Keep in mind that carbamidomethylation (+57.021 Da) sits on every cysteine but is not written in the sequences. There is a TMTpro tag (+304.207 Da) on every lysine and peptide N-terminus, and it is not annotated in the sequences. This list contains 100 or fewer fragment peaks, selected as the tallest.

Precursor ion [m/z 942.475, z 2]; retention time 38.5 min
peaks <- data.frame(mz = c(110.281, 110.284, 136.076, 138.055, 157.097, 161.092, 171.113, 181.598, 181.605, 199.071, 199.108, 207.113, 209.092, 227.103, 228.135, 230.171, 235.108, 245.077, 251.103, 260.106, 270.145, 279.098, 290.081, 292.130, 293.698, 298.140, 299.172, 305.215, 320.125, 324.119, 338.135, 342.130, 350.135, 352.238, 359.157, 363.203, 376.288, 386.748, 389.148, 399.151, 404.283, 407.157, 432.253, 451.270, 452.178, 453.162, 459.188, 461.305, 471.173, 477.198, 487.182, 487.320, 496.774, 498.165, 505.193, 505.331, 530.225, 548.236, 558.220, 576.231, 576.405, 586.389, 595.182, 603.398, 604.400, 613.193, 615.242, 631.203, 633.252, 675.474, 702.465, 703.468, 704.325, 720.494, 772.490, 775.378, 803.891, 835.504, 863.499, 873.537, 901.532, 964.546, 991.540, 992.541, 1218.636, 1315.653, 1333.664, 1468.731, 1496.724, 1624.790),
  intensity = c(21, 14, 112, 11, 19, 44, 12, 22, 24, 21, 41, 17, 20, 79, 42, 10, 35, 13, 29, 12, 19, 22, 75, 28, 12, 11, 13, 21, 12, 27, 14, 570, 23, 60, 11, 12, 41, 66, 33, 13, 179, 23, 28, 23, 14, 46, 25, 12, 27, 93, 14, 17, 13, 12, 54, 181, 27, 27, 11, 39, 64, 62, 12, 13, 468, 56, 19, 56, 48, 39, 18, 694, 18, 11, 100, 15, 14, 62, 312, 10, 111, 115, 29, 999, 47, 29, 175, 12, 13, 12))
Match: VTVVCEPEDYAGVAA (firm, 99%)
Modified residues: only the fixed ones | Calculated mass: 1882.9307 Da | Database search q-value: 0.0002 | Source protein: Bifunctional purine biosynthesis protein ATIC (Atic, Q9CWJ9) | Location: 142-156 | Taxon: Mus musculus | Measured neutral mass: 1882.935 Da
Fragment matches:
136.08  immonium Y
157.10  int. GV
161.09  y2
171.11  int. VA
199.11  int. EP-CO
207.11  int. YA-CO
209.09  int. EP-H2O
227.10  int. EP
228.14  int. AGV
235.11  int. YA
245.08  int. ED
251.10  int. DY-CO
260.11  int. VC
279.10  int. DY
290.08  int. CE
292.13  int. YAG
299.17  y4-H2O
305.22  cleaved tag
324.12  int. PED-H2O
342.13  int. PED
350.14  int. DYA
376.29  a1
389.15  int. VCE
404.28  b1
407.16  int. DYAG
471.17  int. EPED
487.32  b2-H2O
505.19  int. PEDY
505.33  b2
576.23  int. PEDYA
576.41  a3
586.39  b3-H2O
604.40  b3
633.25  int. PEDYAG
675.47  a4
703.47  b4
835.50  a5
863.50  b5
964.55  a6
992.54  b6
1218.64  b8
1315.65  b9-H2O
1333.66  b9
1468.73  a10
1496.72  b10
1624.79  b12

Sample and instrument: The sample comes from Mus musculus. Experimental condition: multiplex: pooled TMTpro-16plex channels of mixed experimental conditions. The proteins underwent trypsin digestion. The instrument in this experiment was Orbitrap Eclipse; ions were fragmented by HCD.